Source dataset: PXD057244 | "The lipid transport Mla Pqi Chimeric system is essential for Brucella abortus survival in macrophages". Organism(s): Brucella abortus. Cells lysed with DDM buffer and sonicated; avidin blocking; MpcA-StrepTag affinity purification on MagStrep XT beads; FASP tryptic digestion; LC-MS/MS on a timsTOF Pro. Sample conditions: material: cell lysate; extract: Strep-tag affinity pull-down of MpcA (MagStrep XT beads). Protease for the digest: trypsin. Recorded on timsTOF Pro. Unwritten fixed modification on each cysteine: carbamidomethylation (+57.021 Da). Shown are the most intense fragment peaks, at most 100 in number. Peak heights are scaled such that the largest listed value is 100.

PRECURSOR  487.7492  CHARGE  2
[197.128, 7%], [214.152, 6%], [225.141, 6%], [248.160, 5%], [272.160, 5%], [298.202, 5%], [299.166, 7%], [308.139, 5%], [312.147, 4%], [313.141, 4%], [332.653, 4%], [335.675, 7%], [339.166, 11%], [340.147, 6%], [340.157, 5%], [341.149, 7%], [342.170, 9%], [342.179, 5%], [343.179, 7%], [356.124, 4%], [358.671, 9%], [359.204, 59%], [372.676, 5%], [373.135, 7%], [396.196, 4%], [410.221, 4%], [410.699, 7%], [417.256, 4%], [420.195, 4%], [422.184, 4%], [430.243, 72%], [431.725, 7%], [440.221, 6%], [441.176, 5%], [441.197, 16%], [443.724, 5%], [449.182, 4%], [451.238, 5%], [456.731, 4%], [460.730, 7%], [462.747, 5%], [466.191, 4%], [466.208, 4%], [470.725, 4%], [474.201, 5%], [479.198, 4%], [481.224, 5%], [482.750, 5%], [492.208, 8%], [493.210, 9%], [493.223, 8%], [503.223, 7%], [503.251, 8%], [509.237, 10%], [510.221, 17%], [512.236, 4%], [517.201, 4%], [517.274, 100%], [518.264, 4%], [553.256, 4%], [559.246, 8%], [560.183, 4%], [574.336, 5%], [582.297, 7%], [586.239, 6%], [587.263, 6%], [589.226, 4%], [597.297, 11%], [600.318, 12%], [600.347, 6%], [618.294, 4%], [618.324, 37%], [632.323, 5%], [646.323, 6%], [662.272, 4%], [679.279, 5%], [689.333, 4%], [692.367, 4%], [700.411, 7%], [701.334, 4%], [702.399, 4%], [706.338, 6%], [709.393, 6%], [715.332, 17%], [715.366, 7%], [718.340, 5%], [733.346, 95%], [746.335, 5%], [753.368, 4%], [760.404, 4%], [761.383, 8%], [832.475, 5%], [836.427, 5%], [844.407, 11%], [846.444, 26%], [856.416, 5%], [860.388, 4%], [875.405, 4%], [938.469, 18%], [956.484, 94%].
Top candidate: QIDTSAPSR (near certain)
Calculated mass: 973.4829 Da | Explained intensity: 44% | Backbone bonds with an ion: 6 of 8 | Species: Brucella abortus | Measured neutral mass: 973.484 Da
Fragment matches: b3-H2O+ (339.166); b3-NH3+ (340.147); y3-NH3+ (342.179); y3+ (359.204); y4+ (430.243); b4-H2O+ (440.221); b4-NH3+ (441.197); y5+ (517.274); y6-H2O+ (600.318); y6+ (618.324); y7-H2O+ (715.332); y7+ (733.346); y8+ (846.444)